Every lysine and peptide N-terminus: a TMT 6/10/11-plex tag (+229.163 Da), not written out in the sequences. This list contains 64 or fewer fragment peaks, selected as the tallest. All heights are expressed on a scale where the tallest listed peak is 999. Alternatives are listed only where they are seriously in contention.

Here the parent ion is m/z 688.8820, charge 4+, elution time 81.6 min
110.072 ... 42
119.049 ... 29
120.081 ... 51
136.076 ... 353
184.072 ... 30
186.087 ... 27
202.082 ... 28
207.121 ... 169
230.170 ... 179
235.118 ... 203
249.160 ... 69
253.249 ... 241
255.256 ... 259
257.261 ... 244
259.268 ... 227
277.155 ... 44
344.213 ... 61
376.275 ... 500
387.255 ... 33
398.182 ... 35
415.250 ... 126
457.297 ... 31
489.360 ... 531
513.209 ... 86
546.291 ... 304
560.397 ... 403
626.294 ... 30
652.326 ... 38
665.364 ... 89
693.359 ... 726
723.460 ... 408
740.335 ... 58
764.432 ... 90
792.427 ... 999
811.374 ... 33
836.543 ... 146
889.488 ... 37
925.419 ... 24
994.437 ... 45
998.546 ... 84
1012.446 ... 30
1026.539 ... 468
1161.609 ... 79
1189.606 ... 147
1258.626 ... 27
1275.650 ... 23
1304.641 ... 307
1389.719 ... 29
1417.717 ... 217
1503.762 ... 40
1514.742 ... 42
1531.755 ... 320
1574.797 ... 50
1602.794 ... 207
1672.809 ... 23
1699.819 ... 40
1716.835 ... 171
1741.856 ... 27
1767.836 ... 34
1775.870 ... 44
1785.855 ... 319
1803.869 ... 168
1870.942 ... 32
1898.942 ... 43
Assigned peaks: [(376.275, "y1"), (489.360, "y2"), (560.397, "y3"), (723.460, "y4"), (836.543, "y5"), (344.213, "b1"), (415.250, "b2"), (546.291, "b3"), (693.359, "b4"), (792.427, "b5"), (889.488, "b6"), (1026.539, "b7"), (1189.606, "b8"), (1417.717, "b10"), (1531.755, "b11"), (1602.794, "b12"), (1716.835, "b13"), (1803.869, "b14"), (1514.742, "b11-NH3"), (1699.819, "b13-NH3"), (1785.855, "b14-H2O"), (1898.942, "b15-H2O"), (387.255, "a2"), (665.364, "a4"), (764.432, "a5"), (998.546, "a7"), (1161.609, "a8"), (1389.719, "a10"), (1503.762, "a11"), (1574.797, "a12"), (1775.870, "a14"), (184.072, "internal NS-H2O"), (186.087, "internal NA"), (202.082, "internal NS"), (235.118, "internal PH"), (249.160, "internal IY-CO"), (277.155, "internal IY"), (398.182, "internal PHY"), (513.209, "internal PHYN[+0.9840]"), (626.294, "internal PHYN[+0.9840]L"), (740.335, "internal PHYN[+0.9840]LN"), (110.072, "imm(H)"), (120.081, "imm(F)"), (136.076, "imm(Y)"), (230.170, "intact tag")]
Suggested sequence: NAMFVPHYN[+0.9840]LNANSIIYALK, probability 60% / NAMFVPHYNLN[+0.9840]ANSIIYALK, probability 35%
Positional isomers that this scan does not fully resolve.
Precursor neutral mass: 2751.499 Da

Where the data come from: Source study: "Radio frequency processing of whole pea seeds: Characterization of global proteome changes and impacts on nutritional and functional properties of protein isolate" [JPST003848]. Taxon: Lathyrus oleraceus subsp. oleraceus. Sample conditions: material: seed protein isolate. The enzyme used for digestion was trypsin. Acquisition instrument: Q Exactive.